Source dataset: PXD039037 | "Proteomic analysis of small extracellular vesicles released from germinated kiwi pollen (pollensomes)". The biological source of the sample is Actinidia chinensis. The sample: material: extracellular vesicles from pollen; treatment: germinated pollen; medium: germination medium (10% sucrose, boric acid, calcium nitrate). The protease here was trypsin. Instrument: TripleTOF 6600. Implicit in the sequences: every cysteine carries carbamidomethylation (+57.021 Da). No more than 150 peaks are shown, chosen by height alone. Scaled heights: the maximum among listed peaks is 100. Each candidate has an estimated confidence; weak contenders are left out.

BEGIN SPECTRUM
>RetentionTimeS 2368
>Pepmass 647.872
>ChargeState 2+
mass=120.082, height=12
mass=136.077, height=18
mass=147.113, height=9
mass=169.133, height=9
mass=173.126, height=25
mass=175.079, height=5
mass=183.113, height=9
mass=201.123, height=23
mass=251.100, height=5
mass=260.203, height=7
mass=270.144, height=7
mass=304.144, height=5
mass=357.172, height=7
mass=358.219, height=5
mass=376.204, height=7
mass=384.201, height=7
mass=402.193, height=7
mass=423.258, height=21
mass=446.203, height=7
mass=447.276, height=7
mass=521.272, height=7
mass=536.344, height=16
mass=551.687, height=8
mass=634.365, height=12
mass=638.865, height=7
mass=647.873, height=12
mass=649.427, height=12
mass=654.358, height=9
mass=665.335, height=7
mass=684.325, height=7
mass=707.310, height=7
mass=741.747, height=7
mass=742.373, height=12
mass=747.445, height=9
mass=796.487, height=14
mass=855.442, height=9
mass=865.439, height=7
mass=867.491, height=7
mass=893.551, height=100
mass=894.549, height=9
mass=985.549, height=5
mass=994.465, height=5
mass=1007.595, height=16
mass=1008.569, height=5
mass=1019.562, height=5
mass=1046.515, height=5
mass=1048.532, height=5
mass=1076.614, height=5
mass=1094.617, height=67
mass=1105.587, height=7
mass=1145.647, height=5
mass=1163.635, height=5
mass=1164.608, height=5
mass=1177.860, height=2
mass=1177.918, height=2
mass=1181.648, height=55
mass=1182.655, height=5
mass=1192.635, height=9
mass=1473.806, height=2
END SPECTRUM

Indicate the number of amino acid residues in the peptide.
Number of residues: 11.

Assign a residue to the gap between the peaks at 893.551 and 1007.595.
The gap is 114.044, which matches asparagine (N), residue mass 114.043.

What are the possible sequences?
  ISSNPFIIYIK (0.99)

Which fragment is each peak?
147.113 is y1; 423.258 is y3; 536.344 is y4; 796.487 is y6; 893.551 is y7; 447.276 is y7^2; 1007.595 is y8; 1094.617 is y9; 1181.648 is y10; 201.123 is b2; 402.193 is b4; 1076.614 is y9-H2O; 1163.635 is y10-H2O; 1164.608 is y10-NH3; 183.113 is b2-H2O; 270.144 is b3-H2O; 742.373 is b7-NH3; 855.442 is b8-NH3; 173.126 is a2; 638.865 is precursor-H2O^2; 647.873 is precursor^2; 446.203 is SNPF internal; 747.445 is PFIIYI internal; 120.082 is imm F; 136.077 is imm Y; 894.549 is y7 M+1; 1182.655 is y10 M+1

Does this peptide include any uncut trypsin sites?
Missed cleavages: none.

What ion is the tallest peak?
That's y7 at m/z 893.551, in other words the last 7 residues (PFIIYIK), charge 1+.